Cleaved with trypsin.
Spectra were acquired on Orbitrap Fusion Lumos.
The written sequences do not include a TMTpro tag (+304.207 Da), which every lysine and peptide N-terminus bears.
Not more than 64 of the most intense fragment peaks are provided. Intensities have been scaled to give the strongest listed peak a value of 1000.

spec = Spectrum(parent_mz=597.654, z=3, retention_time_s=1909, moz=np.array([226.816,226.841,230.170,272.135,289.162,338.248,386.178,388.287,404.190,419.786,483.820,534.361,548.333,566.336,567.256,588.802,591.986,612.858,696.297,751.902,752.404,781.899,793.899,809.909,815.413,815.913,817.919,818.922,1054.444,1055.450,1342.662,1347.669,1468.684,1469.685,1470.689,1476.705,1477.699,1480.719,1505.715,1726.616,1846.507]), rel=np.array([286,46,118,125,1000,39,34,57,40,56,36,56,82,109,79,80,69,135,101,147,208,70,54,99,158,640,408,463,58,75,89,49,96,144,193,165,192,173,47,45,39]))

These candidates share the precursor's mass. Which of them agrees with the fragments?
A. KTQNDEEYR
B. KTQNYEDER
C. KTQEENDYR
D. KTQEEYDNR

The peptide is KTQEEYDNR (D). Matching the b and y ions to the spectrum gives 3 for A, 3 for B, 7 for C and 10 for D.

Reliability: confident
Ions assigned:
ion	m/z
y2-NH3	272.14
y2	289.16
y3-H2O	386.18
y3	404.19
b2++	419.79
b3++	483.82
b4++	548.33
y4	567.26
precursor-NH3+++	591.99
b5++	612.86
y5	696.30
b7++	751.90
b7++ M+1	752.40
y8	1054.44
y8 M+1	1055.45